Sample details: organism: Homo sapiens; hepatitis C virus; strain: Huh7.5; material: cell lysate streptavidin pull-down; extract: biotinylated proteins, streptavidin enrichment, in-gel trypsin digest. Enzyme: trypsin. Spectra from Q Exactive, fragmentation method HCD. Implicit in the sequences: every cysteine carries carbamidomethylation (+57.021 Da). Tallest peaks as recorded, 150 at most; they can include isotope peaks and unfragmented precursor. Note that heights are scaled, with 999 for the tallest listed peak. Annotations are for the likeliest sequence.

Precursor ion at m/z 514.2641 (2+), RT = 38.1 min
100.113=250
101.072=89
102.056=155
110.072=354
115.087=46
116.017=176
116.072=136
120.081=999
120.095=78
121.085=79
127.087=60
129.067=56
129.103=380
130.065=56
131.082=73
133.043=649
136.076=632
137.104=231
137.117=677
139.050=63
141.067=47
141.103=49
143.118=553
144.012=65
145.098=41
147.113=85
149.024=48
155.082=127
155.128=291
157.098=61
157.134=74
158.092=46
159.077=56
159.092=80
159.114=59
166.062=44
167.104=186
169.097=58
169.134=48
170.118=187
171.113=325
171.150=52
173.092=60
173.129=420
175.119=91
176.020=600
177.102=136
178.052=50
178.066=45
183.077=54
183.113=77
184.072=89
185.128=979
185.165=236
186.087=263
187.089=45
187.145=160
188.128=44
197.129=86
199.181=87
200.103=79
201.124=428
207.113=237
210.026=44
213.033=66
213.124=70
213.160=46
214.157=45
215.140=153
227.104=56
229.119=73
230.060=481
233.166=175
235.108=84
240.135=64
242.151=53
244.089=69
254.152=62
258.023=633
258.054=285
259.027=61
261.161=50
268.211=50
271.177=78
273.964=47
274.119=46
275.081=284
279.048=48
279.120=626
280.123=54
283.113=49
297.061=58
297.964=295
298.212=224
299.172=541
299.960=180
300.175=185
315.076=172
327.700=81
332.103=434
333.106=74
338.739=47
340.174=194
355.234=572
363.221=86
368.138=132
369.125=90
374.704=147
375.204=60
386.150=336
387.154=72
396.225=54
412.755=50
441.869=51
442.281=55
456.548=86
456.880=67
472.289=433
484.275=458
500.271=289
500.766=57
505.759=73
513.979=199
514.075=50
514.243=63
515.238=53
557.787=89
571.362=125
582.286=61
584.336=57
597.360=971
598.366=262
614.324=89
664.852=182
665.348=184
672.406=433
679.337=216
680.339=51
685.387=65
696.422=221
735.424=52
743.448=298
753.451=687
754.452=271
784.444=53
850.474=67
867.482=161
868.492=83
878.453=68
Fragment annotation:
185.128  y1 +R[Label:13C(6)15N(4)]
298.212  y2 +I
355.234  y3 +G
484.275  y4 +E
597.360  y5 +L
696.422  y6 +V
753.451  y7 +G
275.081  b2 +CN
332.103  b3 +G
850.474  y8-NH3
258.054  b2-NH3
315.076  b3-NH3
133.043  a1
102.056  imm E
333.106  b3 13C
598.366  y5 13C
754.452  y7 13C
Peptide: CNGVLEGIR[Label:13C(6)15N(4)]
How sure: 90%
Modified residues: a heavy SILAC label on R9
Error: -1.9 ppm
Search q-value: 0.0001
Precursor neutral mass: 1026.514 Da
Order taken from the database: C1-N2